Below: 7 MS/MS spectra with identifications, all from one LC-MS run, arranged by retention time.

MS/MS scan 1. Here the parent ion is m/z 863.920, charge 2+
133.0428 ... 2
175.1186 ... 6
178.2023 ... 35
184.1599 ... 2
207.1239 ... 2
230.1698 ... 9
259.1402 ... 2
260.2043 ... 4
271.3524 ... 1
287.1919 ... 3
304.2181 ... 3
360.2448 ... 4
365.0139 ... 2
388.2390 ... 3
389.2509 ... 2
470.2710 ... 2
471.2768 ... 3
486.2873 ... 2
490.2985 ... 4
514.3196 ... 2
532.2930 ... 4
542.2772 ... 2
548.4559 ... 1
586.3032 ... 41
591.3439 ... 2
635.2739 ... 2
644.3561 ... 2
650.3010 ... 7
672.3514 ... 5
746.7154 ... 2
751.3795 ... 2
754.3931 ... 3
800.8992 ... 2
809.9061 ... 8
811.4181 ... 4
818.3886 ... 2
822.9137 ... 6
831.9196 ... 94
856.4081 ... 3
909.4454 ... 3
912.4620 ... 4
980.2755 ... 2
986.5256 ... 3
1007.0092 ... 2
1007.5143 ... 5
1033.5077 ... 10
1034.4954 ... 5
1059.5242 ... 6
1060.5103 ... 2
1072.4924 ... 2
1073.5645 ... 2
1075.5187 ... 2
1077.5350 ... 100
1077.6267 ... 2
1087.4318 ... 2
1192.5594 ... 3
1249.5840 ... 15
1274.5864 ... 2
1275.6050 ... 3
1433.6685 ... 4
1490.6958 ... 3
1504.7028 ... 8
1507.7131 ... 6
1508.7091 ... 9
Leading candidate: [TMT6plex]-GTM[Oxidation]DPAGTC[Carbamidomethyl]TTLTR
Confidence in the match: almost certain
Other possibilities: none
Peak labels:
133.0428 ... 2 "imm. C(cam)"
175.1186 ... 6 "y1"
178.2023 ... 35 "unassigned"
184.1599 ... 2 "unassigned"
207.1239 ... 2 "unassigned"
230.1698 ... 9 "cleaved tag"
259.1402 ... 2 "y2-NH3"
260.2043 ... 4 "unassigned"
271.3524 ... 1 "unassigned"
287.1919 ... 3 "b1"
304.2181 ... 3 "unassigned"
360.2448 ... 4 "a2"
365.0139 ... 2 "unassigned"
388.2390 ... 3 "b2"
389.2509 ... 2 "y3"
470.2710 ... 2 "unassigned"
471.2768 ... 3 "b3-CH4SO"
486.2873 ... 2 "unassigned"
490.2985 ... 4 "y4"
514.3196 ... 2 "unassigned"
532.2930 ... 4 "unassigned"
542.2772 ... 2 "unassigned"
548.4559 ... 1 "unassigned"
586.3032 ... 41 "b4-CH4SO"
591.3439 ... 2 "y5"
635.2739 ... 2 "unassigned"
644.3561 ... 2 "unassigned"
650.3010 ... 7 "b4"
672.3514 ... 5 "unassigned"
746.7154 ... 2 "unassigned"
751.3795 ... 2 "y6"
754.3931 ... 3 "b6-CH4SO"
800.8992 ... 2 "unassigned"
809.9061 ... 8 "unassigned"
811.4181 ... 4 "b7-CH4SO"
818.3886 ... 2 "b6"
822.9137 ... 6 "unassigned"
831.9196 ... 94 "precursor-CH4SO^2"
856.4081 ... 3 "unassigned"
909.4454 ... 3 "y8"
912.4620 ... 4 "b8-CH4SO"
980.2755 ... 2 "unassigned"
986.5256 ... 3 "unassigned"
1007.0092 ... 2 "unassigned"
1007.5143 ... 5 "unassigned"
1033.5077 ... 10 "unassigned"
1034.4954 ... 5 "unassigned"
1059.5242 ... 6 "y10-H2O"
1060.5103 ... 2 "y10-NH3"
1072.4924 ... 2 "b9-CH4SO"
1073.5645 ... 2 "unassigned"
1075.5187 ... 2 "unassigned"
1077.5350 ... 100 "y10"
1077.6267 ... 2 "unassigned"
1087.4318 ... 2 "unassigned"
1192.5594 ... 3 "y11"
1249.5840 ... 15 "unassigned"
1274.5864 ... 2 "b11-CH4SO"
1275.6050 ... 3 "y12-CH4SO"
1433.6685 ... 4 "b12-H2O"
1490.6958 ... 3 "unassigned"
1504.7028 ... 8 "unassigned"
1507.7131 ... 6 "unassigned"
1508.7091 ... 9 "unassigned"

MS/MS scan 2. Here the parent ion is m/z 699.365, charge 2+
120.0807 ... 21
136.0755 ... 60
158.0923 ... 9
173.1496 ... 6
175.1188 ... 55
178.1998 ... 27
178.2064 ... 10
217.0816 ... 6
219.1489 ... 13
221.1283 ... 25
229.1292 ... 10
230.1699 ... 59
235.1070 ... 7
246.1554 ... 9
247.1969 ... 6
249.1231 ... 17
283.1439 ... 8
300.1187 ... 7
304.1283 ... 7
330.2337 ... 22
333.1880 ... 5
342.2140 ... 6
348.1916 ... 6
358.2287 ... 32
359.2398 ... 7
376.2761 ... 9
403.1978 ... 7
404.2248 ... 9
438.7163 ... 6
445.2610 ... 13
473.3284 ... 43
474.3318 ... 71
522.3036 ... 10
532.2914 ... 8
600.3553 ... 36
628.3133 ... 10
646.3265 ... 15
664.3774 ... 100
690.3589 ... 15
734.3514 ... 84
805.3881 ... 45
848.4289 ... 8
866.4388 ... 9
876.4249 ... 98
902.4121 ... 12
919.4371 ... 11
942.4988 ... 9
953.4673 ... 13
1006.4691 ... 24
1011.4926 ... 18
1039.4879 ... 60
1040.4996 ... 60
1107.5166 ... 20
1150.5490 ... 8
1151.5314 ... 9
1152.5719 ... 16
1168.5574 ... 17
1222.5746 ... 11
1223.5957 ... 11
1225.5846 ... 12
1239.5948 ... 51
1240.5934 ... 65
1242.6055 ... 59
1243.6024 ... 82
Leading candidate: [TMT6plex]-QSSSDAAYLAR
Confidence in the match: almost certain
Other possibilities: none
Peak labels:
120.0807 ... 21 "unassigned"
136.0755 ... 60 "imm. Y"
158.0923 ... 9 "y1-NH3"
173.1496 ... 6 "unassigned"
175.1188 ... 55 "y1"
178.1998 ... 27 "unassigned"
178.2064 ... 10 "unassigned"
217.0816 ... 6 "unassigned"
219.1489 ... 13 "unassigned"
221.1283 ... 25 "unassigned"
229.1292 ... 10 "y2-NH3"
230.1699 ... 59 "cleaved tag"
235.1070 ... 7 "internal-AY"
246.1554 ... 9 "y2"
247.1969 ... 6 "unassigned"
249.1231 ... 17 "unassigned"
283.1439 ... 8 "unassigned"
300.1187 ... 7 "unassigned"
304.1283 ... 7 "unassigned"
330.2337 ... 22 "a1"
333.1880 ... 5 "unassigned"
342.2140 ... 6 "y3-NH3"
348.1916 ... 6 "internal-AYL"
358.2287 ... 32 "b1"
359.2398 ... 7 "y3"
376.2761 ... 9 "unassigned"
403.1978 ... 7 "unassigned"
404.2248 ... 9 "unassigned"
438.7163 ... 6 "unassigned"
445.2610 ... 13 "b2"
473.3284 ... 43 "unassigned"
474.3318 ... 71 "unassigned"
522.3036 ... 10 "y4"
532.2914 ... 8 "b3"
600.3553 ... 36 "unassigned"
628.3133 ... 10 "unassigned"
646.3265 ... 15 "unassigned"
664.3774 ... 100 "y6"
690.3589 ... 15 "precursor-H2O^2"
734.3514 ... 84 "b5"
805.3881 ... 45 "b6"
848.4289 ... 8 "y8-H2O"
866.4388 ... 9 "y8"
876.4249 ... 98 "b7"
902.4121 ... 12 "unassigned"
919.4371 ... 11 "unassigned"
942.4988 ... 9 "unassigned"
953.4673 ... 13 "y9"
1006.4691 ... 24 "unassigned"
1011.4926 ... 18 "a8"
1039.4879 ... 60 "b8"
1040.4996 ... 60 "y10"
1107.5166 ... 20 "unassigned"
1150.5490 ... 8 "unassigned"
1151.5314 ... 9 "unassigned"
1152.5719 ... 16 "b9"
1168.5574 ... 17 "unassigned"
1222.5746 ... 11 "unassigned"
1223.5957 ... 11 "unassigned"
1225.5846 ... 12 "unassigned"
1239.5948 ... 51 "unassigned"
1240.5934 ... 65 "unassigned"
1242.6055 ... 59 "unassigned"
1243.6024 ... 82 "unassigned"

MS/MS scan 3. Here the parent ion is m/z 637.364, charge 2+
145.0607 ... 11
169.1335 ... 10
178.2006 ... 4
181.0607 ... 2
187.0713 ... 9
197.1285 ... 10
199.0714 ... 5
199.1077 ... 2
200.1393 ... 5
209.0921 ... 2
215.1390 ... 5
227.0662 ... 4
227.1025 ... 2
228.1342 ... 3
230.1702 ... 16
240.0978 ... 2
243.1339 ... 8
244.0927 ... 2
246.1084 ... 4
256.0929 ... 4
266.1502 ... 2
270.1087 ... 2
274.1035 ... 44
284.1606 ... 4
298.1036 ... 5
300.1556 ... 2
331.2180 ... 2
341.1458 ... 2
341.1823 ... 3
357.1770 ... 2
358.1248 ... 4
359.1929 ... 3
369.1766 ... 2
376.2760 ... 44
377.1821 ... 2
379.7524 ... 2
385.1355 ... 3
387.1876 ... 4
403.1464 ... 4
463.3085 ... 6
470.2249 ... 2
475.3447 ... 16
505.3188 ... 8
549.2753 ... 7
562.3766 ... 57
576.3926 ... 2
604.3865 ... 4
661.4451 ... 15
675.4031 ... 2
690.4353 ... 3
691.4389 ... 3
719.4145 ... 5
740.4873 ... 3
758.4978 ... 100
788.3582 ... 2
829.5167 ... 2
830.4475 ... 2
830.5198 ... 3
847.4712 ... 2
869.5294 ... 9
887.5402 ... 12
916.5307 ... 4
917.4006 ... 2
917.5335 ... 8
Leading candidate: SGEIEPVSVK[TMT6plex]
Confidence in the match: almost certain
Other possibilities: none
Peak labels:
145.0607 ... 11 "b2"
169.1335 ... 10 "internal-PV-CO"
178.2006 ... 4 "unassigned"
181.0607 ... 2 "unassigned"
187.0713 ... 9 "internal-GE"
197.1285 ... 10 "internal-PV"
199.0714 ... 5 "unassigned"
199.1077 ... 2 "internal-EP-CO"
200.1393 ... 5 "unassigned"
209.0921 ... 2 "internal-EP-H2O"
215.1390 ... 5 "internal-EI-CO"
227.0662 ... 4 "unassigned"
227.1025 ... 2 "internal-EP"
228.1342 ... 3 "unassigned"
230.1702 ... 16 "cleaved tag"
240.0978 ... 2 "unassigned"
243.1339 ... 8 "internal-EI"
244.0927 ... 2 "unassigned"
246.1084 ... 4 "a3"
256.0929 ... 4 "b3-H2O"
266.1502 ... 2 "internal-PVS-H2O"
270.1087 ... 2 "unassigned"
274.1035 ... 44 "b3"
284.1606 ... 4 "internal-PVS"
298.1036 ... 5 "unassigned"
300.1556 ... 2 "internal-GEI"
331.2180 ... 2 "unassigned"
341.1458 ... 2 "unassigned"
341.1823 ... 3 "unassigned"
357.1770 ... 2 "unassigned"
358.1248 ... 4 "unassigned"
359.1929 ... 3 "a4"
369.1766 ... 2 "b4-H2O"
376.2760 ... 44 "y1"
377.1821 ... 2 "unassigned"
379.7524 ... 2 "y5^2"
385.1355 ... 3 "unassigned"
387.1876 ... 4 "b4"
403.1464 ... 4 "unassigned"
463.3085 ... 6 "unassigned"
470.2249 ... 2 "unassigned"
475.3447 ... 16 "y2"
505.3188 ... 8 "unassigned"
549.2753 ... 7 "unassigned"
562.3766 ... 57 "y3"
576.3926 ... 2 "unassigned"
604.3865 ... 4 "unassigned"
661.4451 ... 15 "y4"
675.4031 ... 2 "unassigned"
690.4353 ... 3 "unassigned"
691.4389 ... 3 "unassigned"
719.4145 ... 5 "unassigned"
740.4873 ... 3 "y5-H2O"
758.4978 ... 100 "y5"
788.3582 ... 2 "unassigned"
829.5167 ... 2 "unassigned"
830.4475 ... 2 "unassigned"
830.5198 ... 3 "unassigned"
847.4712 ... 2 "unassigned"
869.5294 ... 9 "y6-H2O"
887.5402 ... 12 "y6"
916.5307 ... 4 "unassigned"
917.4006 ... 2 "unassigned"
917.5335 ... 8 "unassigned"

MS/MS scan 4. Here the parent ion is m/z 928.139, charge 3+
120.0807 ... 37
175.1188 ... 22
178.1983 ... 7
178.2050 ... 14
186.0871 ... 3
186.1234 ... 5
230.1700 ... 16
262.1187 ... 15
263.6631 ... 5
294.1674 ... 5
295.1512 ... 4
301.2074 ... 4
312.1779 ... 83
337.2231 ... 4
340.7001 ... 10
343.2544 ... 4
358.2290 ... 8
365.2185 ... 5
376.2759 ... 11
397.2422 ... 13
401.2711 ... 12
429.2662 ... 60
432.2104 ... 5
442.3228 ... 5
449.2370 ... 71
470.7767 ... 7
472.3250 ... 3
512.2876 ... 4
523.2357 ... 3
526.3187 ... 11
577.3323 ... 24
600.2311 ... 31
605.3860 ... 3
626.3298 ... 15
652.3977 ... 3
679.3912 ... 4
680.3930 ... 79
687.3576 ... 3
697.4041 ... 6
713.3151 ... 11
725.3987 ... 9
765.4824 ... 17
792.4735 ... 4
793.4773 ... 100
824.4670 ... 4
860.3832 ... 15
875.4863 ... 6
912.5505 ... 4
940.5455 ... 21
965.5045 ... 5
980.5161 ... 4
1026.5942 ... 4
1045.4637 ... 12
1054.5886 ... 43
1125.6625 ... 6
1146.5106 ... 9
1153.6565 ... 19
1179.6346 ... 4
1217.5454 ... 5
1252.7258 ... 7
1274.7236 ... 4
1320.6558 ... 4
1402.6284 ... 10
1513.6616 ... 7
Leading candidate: [TMT6plex]-AGAPPGLFNVVQGGAATGQFLC[Trioxidation]HHR
Confidence in the match: highly likely
Other possibilities: none
Peak labels:
120.0807 ... 37 "imm. F"
175.1188 ... 22 "y1"
178.1983 ... 7 "unassigned"
178.2050 ... 14 "unassigned"
186.0871 ... 3 "internal-QG"
186.1234 ... 5 "unassigned"
230.1700 ... 16 "cleaved tag"
262.1187 ... 15 "internal-FN"
263.6631 ... 5 "unassigned"
294.1674 ... 5 "y2-H2O"
295.1512 ... 4 "y2-NH3"
301.2074 ... 4 "b1"
312.1779 ... 83 "y2"
337.2231 ... 4 "unassigned"
340.7001 ... 10 "unassigned"
343.2544 ... 4 "unassigned"
358.2290 ... 8 "b2"
365.2185 ... 5 "internal-PPGL"
376.2759 ... 11 "unassigned"
397.2422 ... 13 "unassigned"
401.2711 ... 12 "a3"
429.2662 ... 60 "b3"
432.2104 ... 5 "y3-NH3"
442.3228 ... 5 "unassigned"
449.2370 ... 71 "y3"
470.7767 ... 7 "unassigned"
472.3250 ... 3 "unassigned"
512.2876 ... 4 "internal-PPGLF"
523.2357 ... 3 "y8^2"
526.3187 ... 11 "b4"
577.3323 ... 24 "unassigned"
600.2311 ... 31 "y4"
605.3860 ... 3 "unassigned"
626.3298 ... 15 "internal-PPGLFN"
652.3977 ... 3 "a6"
679.3912 ... 4 "unassigned"
680.3930 ... 79 "b6"
687.3576 ... 3 "unassigned"
697.4041 ... 6 "unassigned"
713.3151 ... 11 "y5"
725.3987 ... 9 "unassigned"
765.4824 ... 17 "a7"
792.4735 ... 4 "unassigned"
793.4773 ... 100 "b7"
824.4670 ... 4 "unassigned"
860.3832 ... 15 "y6"
875.4863 ... 6 "unassigned"
912.5505 ... 4 "a8"
940.5455 ... 21 "b8"
965.5045 ... 5 "unassigned"
980.5161 ... 4 "unassigned"
1026.5942 ... 4 "a9"
1045.4637 ... 12 "y8"
1054.5886 ... 43 "b9"
1125.6625 ... 6 "a10"
1146.5106 ... 9 "y9"
1153.6565 ... 19 "b10"
1179.6346 ... 4 "unassigned"
1217.5454 ... 5 "y10"
1252.7258 ... 7 "b11"
1274.7236 ... 4 "unassigned"
1320.6558 ... 4 "unassigned"
1402.6284 ... 10 "y13"
1513.6616 ... 7 "y14-NH3"

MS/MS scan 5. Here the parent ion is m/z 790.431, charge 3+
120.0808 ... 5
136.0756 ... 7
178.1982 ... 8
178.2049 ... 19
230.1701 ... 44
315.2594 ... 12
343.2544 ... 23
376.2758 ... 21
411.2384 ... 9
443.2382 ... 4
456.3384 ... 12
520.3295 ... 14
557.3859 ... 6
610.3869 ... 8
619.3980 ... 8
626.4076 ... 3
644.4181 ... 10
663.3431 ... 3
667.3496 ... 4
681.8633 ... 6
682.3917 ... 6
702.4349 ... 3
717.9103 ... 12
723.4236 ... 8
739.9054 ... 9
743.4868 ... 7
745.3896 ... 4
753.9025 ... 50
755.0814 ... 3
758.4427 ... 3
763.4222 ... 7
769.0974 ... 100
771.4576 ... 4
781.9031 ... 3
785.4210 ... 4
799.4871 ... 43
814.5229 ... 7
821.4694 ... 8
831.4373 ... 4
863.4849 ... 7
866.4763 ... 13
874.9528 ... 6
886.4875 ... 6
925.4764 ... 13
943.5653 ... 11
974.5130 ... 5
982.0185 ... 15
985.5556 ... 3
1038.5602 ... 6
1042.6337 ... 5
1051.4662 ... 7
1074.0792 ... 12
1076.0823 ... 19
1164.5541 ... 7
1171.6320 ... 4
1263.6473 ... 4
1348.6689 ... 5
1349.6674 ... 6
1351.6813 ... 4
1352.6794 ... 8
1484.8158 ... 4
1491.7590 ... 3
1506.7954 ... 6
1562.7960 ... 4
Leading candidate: [TMT6plex]-LITSVAEVVNNDPM[Oxidation]VGSK[TMT6plex], carrying a sodium ion in place of a proton (+21.982 Da) at an undetermined site
Confidence in the match: highly likely
Other possibilities: none
Peak labels:
120.0808 ... 5 "unassigned"
136.0756 ... 7 "unassigned"
178.1982 ... 8 "unassigned"
178.2049 ... 19 "unassigned"
230.1701 ... 44 "cleaved tag"
315.2594 ... 12 "a1"
343.2544 ... 23 "b1"
376.2758 ... 21 "y1"
411.2384 ... 9 "unassigned"
443.2382 ... 4 "unassigned"
456.3384 ... 12 "b2"
520.3295 ... 14 "y3"
557.3859 ... 6 "b3"
610.3869 ... 8 "unassigned"
619.3980 ... 8 "y4"
626.4076 ... 3 "b4-H2O"
644.4181 ... 10 "b4"
663.3431 ... 3 "unassigned"
667.3496 ... 4 "unassigned"
681.8633 ... 6 "unassigned"
682.3917 ... 6 "unassigned"
702.4349 ... 3 "y5-CH4SO"
717.9103 ... 12 "unassigned"
723.4236 ... 8 "unassigned"
739.9054 ... 9 "unassigned"
743.4868 ... 7 "b5"
745.3896 ... 4 "unassigned"
753.9025 ... 50 "unassigned"
755.0814 ... 3 "unassigned"
758.4427 ... 3 "unassigned"
763.4222 ... 7 "unassigned"
769.0974 ... 100 "precursor-CH4SO^3"
771.4576 ... 4 "unassigned"
781.9031 ... 3 "unassigned"
785.4210 ... 4 "unassigned"
799.4871 ... 43 "y6-CH4SO"
814.5229 ... 7 "b6"
821.4694 ... 8 "unassigned"
831.4373 ... 4 "unassigned"
863.4849 ... 7 "y6"
866.4763 ... 13 "unassigned"
874.9528 ... 6 "unassigned"
886.4875 ... 6 "unassigned"
925.4764 ... 13 "unassigned"
943.5653 ... 11 "b7"
974.5130 ... 5 "unassigned"
982.0185 ... 15 "unassigned"
985.5556 ... 3 "unassigned"
1038.5602 ... 6 "unassigned"
1042.6337 ... 5 "b8"
1051.4662 ... 7 "unassigned"
1074.0792 ... 12 "unassigned"
1076.0823 ... 19 "unassigned"
1164.5541 ... 7 "unassigned"
1171.6320 ... 4 "unassigned"
1263.6473 ... 4 "y10-CH4SO"
1348.6689 ... 5 "unassigned"
1349.6674 ... 6 "unassigned"
1351.6813 ... 4 "unassigned"
1352.6794 ... 8 "unassigned"
1484.8158 ... 4 "unassigned"
1491.7590 ... 3 "y12-CH4SO"
1506.7954 ... 6 "b12"
1562.7960 ... 4 "y13-CH4SO"

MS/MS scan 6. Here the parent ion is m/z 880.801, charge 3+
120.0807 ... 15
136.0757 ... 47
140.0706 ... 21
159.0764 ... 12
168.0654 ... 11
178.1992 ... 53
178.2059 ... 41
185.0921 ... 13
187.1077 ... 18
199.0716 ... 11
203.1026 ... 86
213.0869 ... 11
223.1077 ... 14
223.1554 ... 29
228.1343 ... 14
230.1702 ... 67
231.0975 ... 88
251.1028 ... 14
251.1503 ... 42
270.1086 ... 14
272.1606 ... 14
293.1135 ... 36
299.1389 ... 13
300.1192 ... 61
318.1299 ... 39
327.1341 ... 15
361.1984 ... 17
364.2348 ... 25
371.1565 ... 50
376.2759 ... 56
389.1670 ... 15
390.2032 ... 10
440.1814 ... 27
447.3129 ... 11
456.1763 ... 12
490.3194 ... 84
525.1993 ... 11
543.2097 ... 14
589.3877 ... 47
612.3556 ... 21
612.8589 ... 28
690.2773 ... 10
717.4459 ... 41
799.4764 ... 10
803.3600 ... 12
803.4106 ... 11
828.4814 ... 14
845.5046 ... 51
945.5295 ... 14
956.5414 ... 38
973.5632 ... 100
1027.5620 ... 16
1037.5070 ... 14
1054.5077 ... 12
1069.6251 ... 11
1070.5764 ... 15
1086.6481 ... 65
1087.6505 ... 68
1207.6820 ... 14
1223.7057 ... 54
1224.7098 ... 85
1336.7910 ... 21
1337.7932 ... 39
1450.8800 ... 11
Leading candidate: TESALSYYEFLLHIQQQVNK[TMT6plex]
Confidence in the match: almost certain
Other possibilities: none
Peak labels:
120.0807 ... 15 "imm. F"
136.0757 ... 47 "imm. Y"
140.0706 ... 21 "unassigned"
159.0764 ... 12 "internal-SA"
168.0654 ... 11 "unassigned"
178.1992 ... 53 "unassigned"
178.2059 ... 41 "unassigned"
185.0921 ... 13 "unassigned"
187.1077 ... 18 "unassigned"
199.0716 ... 11 "unassigned"
203.1026 ... 86 "a2"
213.0869 ... 11 "b2-H2O"
223.1077 ... 14 "internal-SY-CO"
223.1554 ... 29 "internal-LH-CO"
228.1343 ... 14 "internal-QV"
230.1702 ... 67 "cleaved tag"
231.0975 ... 88 "b2"
251.1028 ... 14 "internal-SY"
251.1503 ... 42 "internal-LH"
270.1086 ... 14 "unassigned"
272.1606 ... 14 "internal-SAL"
293.1135 ... 36 "internal-YE"
299.1389 ... 13 "internal-YY-CO"
300.1192 ... 61 "b3-H2O"
318.1299 ... 39 "b3"
327.1341 ... 15 "internal-YY"
361.1984 ... 17 "unassigned"
364.2348 ... 25 "internal-LLH"
371.1565 ... 50 "b4-H2O"
376.2759 ... 56 "y1"
389.1670 ... 15 "b4"
390.2032 ... 10 "internal-EFL"
440.1814 ... 27 "internal-YEF"
447.3129 ... 11 "unassigned"
456.1763 ... 12 "internal-YYE"
490.3194 ... 84 "y2"
525.1993 ... 11 "unassigned"
543.2097 ... 14 "internal-SYYE"
589.3877 ... 47 "y3"
612.3556 ... 21 "y8^2"
612.8589 ... 28 "y8^2 iso1"
690.2773 ... 10 "unassigned"
717.4459 ... 41 "y4"
799.4764 ... 10 "unassigned"
803.3600 ... 12 "unassigned"
803.4106 ... 11 "unassigned"
828.4814 ... 14 "y5-NH3"
845.5046 ... 51 "y5"
945.5295 ... 14 "unassigned"
956.5414 ... 38 "y6-NH3"
973.5632 ... 100 "y6"
1027.5620 ... 16 "unassigned"
1037.5070 ... 14 "unassigned"
1054.5077 ... 12 "unassigned"
1069.6251 ... 11 "y7-NH3"
1070.5764 ... 15 "unassigned"
1086.6481 ... 65 "y7"
1087.6505 ... 68 "y7 iso1"
1207.6820 ... 14 "unassigned"
1223.7057 ... 54 "y8"
1224.7098 ... 85 "unassigned"
1336.7910 ... 21 "y9"
1337.7932 ... 39 "unassigned"
1450.8800 ... 11 "unassigned"

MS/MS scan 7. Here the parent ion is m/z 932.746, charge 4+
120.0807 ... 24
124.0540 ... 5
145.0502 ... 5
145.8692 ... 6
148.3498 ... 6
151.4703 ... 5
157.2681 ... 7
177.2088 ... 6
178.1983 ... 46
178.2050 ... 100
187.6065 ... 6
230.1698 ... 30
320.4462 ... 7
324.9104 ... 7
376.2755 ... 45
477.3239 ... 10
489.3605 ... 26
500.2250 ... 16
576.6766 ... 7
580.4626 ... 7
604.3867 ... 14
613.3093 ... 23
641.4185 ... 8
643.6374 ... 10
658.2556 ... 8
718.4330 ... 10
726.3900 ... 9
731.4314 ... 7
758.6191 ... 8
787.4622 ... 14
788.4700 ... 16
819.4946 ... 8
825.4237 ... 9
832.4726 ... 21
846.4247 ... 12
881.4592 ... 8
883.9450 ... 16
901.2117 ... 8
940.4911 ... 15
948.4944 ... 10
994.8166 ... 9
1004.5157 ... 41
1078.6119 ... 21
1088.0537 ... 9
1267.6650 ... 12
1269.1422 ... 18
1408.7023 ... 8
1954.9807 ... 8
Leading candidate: SFQHLLQTLNRPDSELQLSTGNGLFVNNDLK[TMT6plex]
Confidence in the match: highly likely
Other possibilities: none
Peak labels:
120.0807 ... 24 "imm. F"
124.0540 ... 5 "unassigned"
145.0502 ... 5 "unassigned"
145.8692 ... 6 "unassigned"
148.3498 ... 6 "unassigned"
151.4703 ... 5 "unassigned"
157.2681 ... 7 "unassigned"
177.2088 ... 6 "unassigned"
178.1983 ... 46 "unassigned"
178.2050 ... 100 "unassigned"
187.6065 ... 6 "unassigned"
230.1698 ... 30 "cleaved tag"
320.4462 ... 7 "unassigned"
324.9104 ... 7 "unassigned"
376.2755 ... 45 "y1"
477.3239 ... 10 "unassigned"
489.3605 ... 26 "y2"
500.2250 ... 16 "b4"
576.6766 ... 7 "unassigned"
580.4626 ... 7 "unassigned"
604.3867 ... 14 "y3"
613.3093 ... 23 "b5"
641.4185 ... 8 "unassigned"
643.6374 ... 10 "unassigned"
658.2556 ... 8 "unassigned"
718.4330 ... 10 "y4"
726.3900 ... 9 "b6"
731.4314 ... 7 "unassigned"
758.6191 ... 8 "unassigned"
787.4622 ... 14 "unassigned"
788.4700 ... 16 "unassigned"
819.4946 ... 8 "unassigned"
825.4237 ... 9 "unassigned"
832.4726 ... 21 "y5"
846.4247 ... 12 "b23^3"
881.4592 ... 8 "unassigned"
883.9450 ... 16 "b15^2"
901.2117 ... 8 "unassigned"
940.4911 ... 15 "b16^2"
948.4944 ... 10 "unassigned"
994.8166 ... 9 "unassigned"
1004.5157 ... 41 "b17^2"
1078.6119 ... 21 "y7"
1088.0537 ... 9 "unassigned"
1267.6650 ... 12 "unassigned"
1269.1422 ... 18 "b23^2"
1408.7023 ... 8 "unassigned"
1954.9807 ... 8 "unassigned"

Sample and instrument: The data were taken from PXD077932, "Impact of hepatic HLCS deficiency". Sample organism: Mus musculus. Study of how liver-specific loss of the biotin ligase Hlcs, which removes all biotin-dependent carboxylation, changes the liver proteome. Livers of 24 h fasted Hlcs floxed mice injected with eGFP (control) or iCre virus were pooled in one TMT 10-plex set and fractionated into 24 fractions. Sample conditions: run type: fraction series; material: liver; genotype: Hlcs floxed; time: 24 h fasted; tmt mix: eGFP-injected control and iCre-injected Hlcs liver knockout; fraction: 9. Enzyme used for proteolysis: trypsin. Acquired on Orbitrap Fusion Lumos with HCD.